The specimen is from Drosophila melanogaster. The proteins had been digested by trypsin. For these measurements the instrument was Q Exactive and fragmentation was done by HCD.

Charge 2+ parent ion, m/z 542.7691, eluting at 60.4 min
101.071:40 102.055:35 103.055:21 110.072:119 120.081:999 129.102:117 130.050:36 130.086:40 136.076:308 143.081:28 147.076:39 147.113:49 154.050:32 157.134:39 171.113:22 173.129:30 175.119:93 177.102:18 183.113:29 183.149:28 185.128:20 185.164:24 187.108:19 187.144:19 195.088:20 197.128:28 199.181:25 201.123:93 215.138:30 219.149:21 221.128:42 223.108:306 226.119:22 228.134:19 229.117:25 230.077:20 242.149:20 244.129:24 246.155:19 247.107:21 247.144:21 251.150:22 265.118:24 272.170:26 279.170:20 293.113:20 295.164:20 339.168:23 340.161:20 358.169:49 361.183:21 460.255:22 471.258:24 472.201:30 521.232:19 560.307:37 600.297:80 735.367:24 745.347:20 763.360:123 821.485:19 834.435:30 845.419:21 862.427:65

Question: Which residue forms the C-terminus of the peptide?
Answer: G (glycine).

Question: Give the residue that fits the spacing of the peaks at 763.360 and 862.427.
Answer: The spacing of 99.067 matches valine (V), whose residue mass is 99.068.

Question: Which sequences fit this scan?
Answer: KNDLEYVFG
Certainty: 98%

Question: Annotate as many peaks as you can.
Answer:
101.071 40 n/a
102.055 35 imm. E
103.055 21 n/a
110.072 119 n/a
120.081 999 imm. F
129.102 117 n/a
130.050 36 n/a
130.086 40 n/a
136.076 308 imm. Y
143.081 28 n/a
147.076 39 n/a
147.113 49 n/a
154.050 32 n/a
157.134 39 n/a
171.113 22 n/a
173.129 30 n/a
175.119 93 n/a
177.102 18 n/a
183.113 29 n/a
183.149 28 n/a
185.128 20 n/a
185.164 24 n/a
187.108 19 n/a
187.144 19 n/a
195.088 20 n/a
197.128 28 n/a
199.181 25 n/a
201.123 93 int(DL-CO)
215.138 30 n/a
219.149 21 int(VF-CO)
221.128 42 n/a
223.108 306 y2
226.119 22 b2-NH3
228.134 19 n/a
229.117 25 int(DL)
230.077 20 int(ND)
242.149 20 n/a
244.129 24 n/a
246.155 19 n/a
247.107 21 n/a
247.144 21 int(VF)
251.150 22 n/a
265.118 24 int(EY-CO)
272.170 26 n/a
279.170 20 n/a
293.113 20 int(EY)
295.164 20 n/a
339.168 23 n/a
340.161 20 b3-H2O
358.169 49 b3
361.183 21 n/a
460.255 22 n/a
471.258 24 b4
472.201 30 int(NDLE)
521.232 19 n/a
560.307 37 n/a
600.297 80 b5
735.367 24 a6
745.347 20 b6-H2O
763.360 123 b6
821.485 19 n/a
834.435 30 a7
845.419 21 n/a
862.427 65 b7

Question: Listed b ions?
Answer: b3, b4, b5, b6 and b7.

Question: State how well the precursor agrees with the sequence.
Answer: The theoretical value, m/z 542.7691, yields a relative error of 0.0 ppm.